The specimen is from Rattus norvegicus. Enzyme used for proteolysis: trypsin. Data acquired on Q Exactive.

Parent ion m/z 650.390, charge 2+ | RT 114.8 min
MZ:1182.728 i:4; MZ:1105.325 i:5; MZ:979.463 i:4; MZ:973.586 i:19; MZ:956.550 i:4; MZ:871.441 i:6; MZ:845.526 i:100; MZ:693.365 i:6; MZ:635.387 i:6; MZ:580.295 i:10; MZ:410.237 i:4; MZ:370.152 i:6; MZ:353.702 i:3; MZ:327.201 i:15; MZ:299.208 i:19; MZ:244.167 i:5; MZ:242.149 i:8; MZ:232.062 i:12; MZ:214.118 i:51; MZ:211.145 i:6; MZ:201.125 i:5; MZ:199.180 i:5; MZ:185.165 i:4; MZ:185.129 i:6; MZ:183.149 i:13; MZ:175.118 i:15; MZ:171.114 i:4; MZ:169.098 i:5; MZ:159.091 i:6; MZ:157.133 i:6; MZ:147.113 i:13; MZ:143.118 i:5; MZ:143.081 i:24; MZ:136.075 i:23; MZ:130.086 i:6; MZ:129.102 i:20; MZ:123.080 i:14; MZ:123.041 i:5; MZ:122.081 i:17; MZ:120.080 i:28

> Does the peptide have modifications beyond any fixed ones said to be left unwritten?
Nope.

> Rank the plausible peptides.
AAALQPLFSLIR - 99%

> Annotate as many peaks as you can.
imm F (120.080) | b_2 (143.081) | int. AL-28 (157.133) | y_1 (175.118) | int. PL-28 (183.149) | int. AL (185.129) | int. SL (201.125) | int. PL (211.145) | b_3 (214.118) | int. LQ (242.149) | a_4 (299.208) | b_4 (327.201) | int. ALQP (410.237) | y_5 (635.387) | y_7 (845.526) | y_8-17 (956.550) | y_8 (973.586)

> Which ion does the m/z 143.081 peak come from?
The annotation at m/z 143.081 is b_2, which stands for the first 2 residues (AA), charge 1+.

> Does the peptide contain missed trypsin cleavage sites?
Missed cleavages: none.